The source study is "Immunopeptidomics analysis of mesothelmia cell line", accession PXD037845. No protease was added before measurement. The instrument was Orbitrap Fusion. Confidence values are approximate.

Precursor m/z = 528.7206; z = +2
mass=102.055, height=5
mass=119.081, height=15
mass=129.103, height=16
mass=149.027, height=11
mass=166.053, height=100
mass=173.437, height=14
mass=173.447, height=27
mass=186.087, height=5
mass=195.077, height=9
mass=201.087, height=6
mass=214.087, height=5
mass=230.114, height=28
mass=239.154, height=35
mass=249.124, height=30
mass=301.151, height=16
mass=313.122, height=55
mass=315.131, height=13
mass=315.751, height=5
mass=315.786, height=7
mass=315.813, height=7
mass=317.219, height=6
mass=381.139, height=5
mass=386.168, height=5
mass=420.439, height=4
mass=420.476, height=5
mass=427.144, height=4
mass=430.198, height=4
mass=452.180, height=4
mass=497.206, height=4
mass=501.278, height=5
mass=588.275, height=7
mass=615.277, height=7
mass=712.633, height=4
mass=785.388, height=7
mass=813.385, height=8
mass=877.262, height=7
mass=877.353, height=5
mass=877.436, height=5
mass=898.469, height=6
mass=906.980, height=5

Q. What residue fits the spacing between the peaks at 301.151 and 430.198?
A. Difference 129.047, in line with glutamate (E) (residue mass 129.043).

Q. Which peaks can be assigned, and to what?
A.
166.053 → y1 +M(+15.99)
313.122 → y2 +F
230.114 → b2 +TQ
301.151 → b3 +A
430.198 → b4 +E
615.277 → b6 +NA
249.124 → y2-CH4SO
186.087 → internal NA
201.087 → internal AE
315.131 → internal AEN
386.168 → internal AENA
102.055 → imm E

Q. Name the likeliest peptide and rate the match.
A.
  TQAENAEFM(+15.99) (99%)

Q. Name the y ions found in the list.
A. y1 and y2.

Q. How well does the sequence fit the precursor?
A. The calculated m/z comes out at 528.7188, for an error of +3.5 ppm.

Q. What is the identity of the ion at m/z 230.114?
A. That's b2 at m/z 230.114, in other words the first 2 residues (TQ), charge 1+.